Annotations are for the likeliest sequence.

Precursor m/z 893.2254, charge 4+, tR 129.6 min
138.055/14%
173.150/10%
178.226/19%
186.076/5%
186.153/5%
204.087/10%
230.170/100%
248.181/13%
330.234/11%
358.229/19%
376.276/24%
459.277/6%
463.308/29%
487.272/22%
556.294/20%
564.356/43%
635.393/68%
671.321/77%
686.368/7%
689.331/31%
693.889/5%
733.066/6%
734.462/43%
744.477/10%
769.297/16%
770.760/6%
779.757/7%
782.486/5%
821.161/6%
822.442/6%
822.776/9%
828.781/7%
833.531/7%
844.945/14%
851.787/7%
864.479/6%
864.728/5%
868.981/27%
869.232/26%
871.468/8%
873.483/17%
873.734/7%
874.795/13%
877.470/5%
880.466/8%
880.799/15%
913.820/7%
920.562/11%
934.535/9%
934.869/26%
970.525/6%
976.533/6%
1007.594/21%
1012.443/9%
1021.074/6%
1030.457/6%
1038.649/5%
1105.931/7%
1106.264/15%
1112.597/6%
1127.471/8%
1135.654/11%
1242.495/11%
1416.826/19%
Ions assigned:
376.276 → y1
463.308 → y2
564.356 → y3
635.393 → y4
734.462 → y5
833.531 → y6
920.562 → y7
1007.594 → y8
1135.654 → y9
1416.826 → y12
782.486 → y16³⁺
934.535 → y20³⁺
358.229 → b1
487.272 → b2
769.297 → b4
556.294 → b3-H3PO4
671.321 → b4-H3PO4
1012.443 → b7-H3PO4
1127.471 → b8-H3PO4
1242.495 → b9-H3PO4
1112.597 → b14-H3PO4²⁺
330.234 → a1
459.277 → a2
230.170 → tag ion
934.869 → y20³⁺ isotope
Match: [TMT6plex]-QES[Phospho]DPEDDDVK[TMT6plex]K[TMT6plex]PALQSSVVATSK[TMT6plex]
Conf.: firm, 99%
Calculated monoisotopic mass: 3568.8685 Da
Precursor error: +1.1 ppm
Matched intensity: 61%
Bonds covered: 14 of 23
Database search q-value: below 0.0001
Protein match: Pinin (Pnn, O35691)
Protein's organism: Mus musculus
Residues whose order the peaks leave open: S3-D4, P5-D8, D9-K12, P13-L15

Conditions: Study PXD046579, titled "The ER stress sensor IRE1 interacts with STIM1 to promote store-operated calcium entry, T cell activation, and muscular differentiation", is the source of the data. The biological material was derived from Mus musculus. Experimental condition: strain: mouse embryonic fibroblasts; material: cells; medium: 25 mM glucose medium; extract: Fe-NTA phosphopeptide enrichment; mixed genotypes: IRE1 knockout and IRE1 knockout with IRE1-HA re-expression. Proteins were digested with trypsin. Acquisition details: instrument Orbitrap Fusion Lumos, fragmentation HCD.